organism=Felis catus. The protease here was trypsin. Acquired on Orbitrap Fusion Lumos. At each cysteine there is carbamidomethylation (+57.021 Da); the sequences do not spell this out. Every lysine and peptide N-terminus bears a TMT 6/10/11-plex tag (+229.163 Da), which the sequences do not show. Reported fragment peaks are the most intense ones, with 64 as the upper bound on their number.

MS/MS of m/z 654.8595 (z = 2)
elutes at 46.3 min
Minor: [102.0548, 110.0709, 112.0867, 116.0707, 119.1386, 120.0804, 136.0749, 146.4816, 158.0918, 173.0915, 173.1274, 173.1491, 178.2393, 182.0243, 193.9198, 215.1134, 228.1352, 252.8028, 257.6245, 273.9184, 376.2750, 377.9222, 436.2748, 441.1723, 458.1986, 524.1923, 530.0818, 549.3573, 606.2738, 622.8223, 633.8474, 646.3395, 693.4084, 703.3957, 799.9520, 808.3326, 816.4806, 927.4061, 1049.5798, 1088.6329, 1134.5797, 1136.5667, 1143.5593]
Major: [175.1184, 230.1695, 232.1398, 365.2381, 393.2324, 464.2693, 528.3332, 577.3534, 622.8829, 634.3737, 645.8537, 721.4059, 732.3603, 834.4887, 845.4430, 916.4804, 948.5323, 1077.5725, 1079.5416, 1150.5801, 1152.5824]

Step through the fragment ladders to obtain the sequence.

Charge 2+ and m/z 654.8595 put the neutral mass of the precursor at 1307.704 Da.

y ladder, starting at 19.018 for water plus a proton, read from the C-terminus:
y1 175.1184: +156.1006 = R
y2 232.1398: +57.0214 = G
y? 732.3603: +500.2205 = a gap, left open
y? 845.4430: +113.0827 = L/I
y? 916.4804: +71.0374 = A
Last y ion to MH+: 392.23 = Y with the terminal +229.16

b series, read from the N-terminus, starting from a proton (1.007):
b1 393.2324: +392.2251 = Y with the terminal +229.16
b2 464.2693: +71.0369 = A
b3 577.3534: +113.0841 = L/I
b4 634.3737: +57.0203 = G
b5 721.4059: +87.0322 = S
b6 834.4887: +113.0828 = L/I
b7 948.5323: +114.0436 = N
b8 1077.5725: +129.0402 = E
Delta mass, final b ion to full peptide (MH+ minus water): 213.13 = possibly G + R, or N + V

The assignment is YAIGSLNEGR, and calculation gives its mass as 1307.704 Da. Telling L from I takes more than these masses.

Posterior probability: 99%
Ion assignments: immonium E = 102.0548; immonium R-NH3 = 112.0867; immonium Y = 136.0749; y1-NH3+ = 158.0918; y1+ = 175.1184; y2-NH3+ = 215.1134; int(LN) = 228.1352; whole tag = 230.1695; y2+ = 232.1398; a1+ = 365.2381; b1+ = 393.2324; a2+ = 436.2748; y4-NH3+ = 458.1986; b2+ = 464.2693; a3+ = 549.3573; b3+ = 577.3534; b4+ = 634.3737; precursor-H2O++ = 645.8537; precursor-NH3++ = 646.3395; a5+ = 693.4084; b5-H2O+ = 703.3957; b5+ = 721.4059; y7+ = 732.3603; b6-H2O+ = 816.4806; b6+ = 834.4887; y8+ = 845.4430; y9+ = 916.4804; b7+ = 948.5323; a8+ = 1049.5798; b8+ = 1077.5725